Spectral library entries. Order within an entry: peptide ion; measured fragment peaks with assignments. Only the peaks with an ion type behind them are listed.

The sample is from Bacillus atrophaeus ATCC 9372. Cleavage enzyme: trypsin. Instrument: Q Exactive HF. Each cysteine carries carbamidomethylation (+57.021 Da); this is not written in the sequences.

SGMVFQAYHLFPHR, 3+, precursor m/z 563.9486
175.119 <999> = y1 | 120.080 <772> = immonium F | 136.075 <497> = immonium Y | 409.230 <340> = y3 | 806.443 <296> = y6 | 556.300 <291> = y4 | 276.101 <290> = b3 | 969.498 <273> = y7 | 669.382 <265> = y5 | 658.336 <222> = y10 2+ |
158.092 <117> = y1-NH3
Match confidence: 99%

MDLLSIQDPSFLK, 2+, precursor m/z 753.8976
591.350 <999> = y5 | 360.158 <785> = b3 | 247.074 <774> = b2 | 1034.551 <739> = y9 | 947.516 <253> = y8 | 1147.637 <245> = y10 | 129.102 <229> = y1-H2O | 834.434 <216> = y7 | 706.377 <175> = y6 | 120.080 <168> = immonium F |
147.112 <165> = y1 | 817.415 <162> = y7-NH3 | 445.245 <158> = a4 | 104.053 <142> = immonium M | 199.180 <136> = int(LL-CO) | 219.080 <135> = a2 | 332.163 <134> = a3 | 201.123 <131> = int(LS) | 229.118 <104> = int(DL) | 542.261 <103> = b5-H2O |
227.175 <83> = int(LL) | 260.196 <82> = y2 | 130.086 <77> = y1-NH3 | 342.199 <72> = int(DLL) | 407.265 <65> = y3 | 560.280 <64> = b5 | 296.196 <64> = int(LLS-H2O) | 447.190 <53> = int(DPSF) | 173.128 <51> = int(LS-CO) | 314.206 <50> = int(LLS) |
244.092 <47> = int(QD) | 185.093 <47> = int(PS) | 473.247 <46> = b4 | 1260.716 <43> = y11 | 183.113 <42> = int(LS-H2O)
Match confidence: 99%